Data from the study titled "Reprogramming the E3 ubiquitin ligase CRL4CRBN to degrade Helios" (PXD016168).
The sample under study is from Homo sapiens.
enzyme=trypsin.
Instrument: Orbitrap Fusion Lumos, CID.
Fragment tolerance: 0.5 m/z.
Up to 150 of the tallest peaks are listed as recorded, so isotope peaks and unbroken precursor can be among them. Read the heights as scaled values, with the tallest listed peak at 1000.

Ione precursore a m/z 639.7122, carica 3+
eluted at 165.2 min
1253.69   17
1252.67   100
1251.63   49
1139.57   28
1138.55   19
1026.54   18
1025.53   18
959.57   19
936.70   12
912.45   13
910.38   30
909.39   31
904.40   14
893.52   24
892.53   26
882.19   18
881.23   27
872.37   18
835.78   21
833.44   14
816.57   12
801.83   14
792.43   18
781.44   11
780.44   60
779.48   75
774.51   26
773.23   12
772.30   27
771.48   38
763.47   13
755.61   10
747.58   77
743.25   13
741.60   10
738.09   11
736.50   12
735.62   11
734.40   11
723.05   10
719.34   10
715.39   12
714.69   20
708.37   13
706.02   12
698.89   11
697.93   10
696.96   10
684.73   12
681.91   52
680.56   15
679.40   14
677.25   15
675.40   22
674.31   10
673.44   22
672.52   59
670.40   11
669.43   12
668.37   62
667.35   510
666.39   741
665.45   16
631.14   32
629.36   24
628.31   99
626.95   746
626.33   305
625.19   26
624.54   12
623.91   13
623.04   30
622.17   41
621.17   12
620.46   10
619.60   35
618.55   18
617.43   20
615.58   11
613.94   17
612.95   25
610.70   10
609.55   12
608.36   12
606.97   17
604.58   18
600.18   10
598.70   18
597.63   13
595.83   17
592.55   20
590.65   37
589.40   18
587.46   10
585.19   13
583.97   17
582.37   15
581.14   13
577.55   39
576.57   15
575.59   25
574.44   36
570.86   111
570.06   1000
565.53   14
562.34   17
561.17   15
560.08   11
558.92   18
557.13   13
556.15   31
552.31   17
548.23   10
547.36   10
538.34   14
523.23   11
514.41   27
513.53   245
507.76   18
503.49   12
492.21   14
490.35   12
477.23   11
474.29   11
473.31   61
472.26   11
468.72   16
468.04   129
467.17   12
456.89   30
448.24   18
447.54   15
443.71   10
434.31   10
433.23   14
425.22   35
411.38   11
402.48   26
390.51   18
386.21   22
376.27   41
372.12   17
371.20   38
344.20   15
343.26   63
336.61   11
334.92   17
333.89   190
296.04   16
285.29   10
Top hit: [TMT6plex]-LPPQSC[Carbamidomethyl]LLLPPTPVR (high, 90%)
Modifications: a TMT 6/10/11-plex tag on the N-terminus and carbamidomethylation on C6 | Formula: C85[13C]4H150N21[15N]O22S | Theoretical neutral mass: 1916.1120 Da | Precursor error: +1.4 ppm | Intensity explained: 51% | Cleavages seen: 6 of 14 | Protein's organism: Homo sapiens | Observed mass: 1916.115 Da | Stretches of unproven order: P2-Q4, S5-L7, P10-T12, P13-R15
Explained peaks: [(333.89, "y6^2"), (343.26, "b1"), (371.20, "y3"), (513.53, "b7^2"), (570.06, "b8^2"), (626.33, "b9^2"), (626.95, "y11^2"), (666.39, "y6"), (779.48, "y7"), (892.53, "y8"), (1251.63, "b9"), (1252.67, "y11"), (1253.69, "y11 isotope")]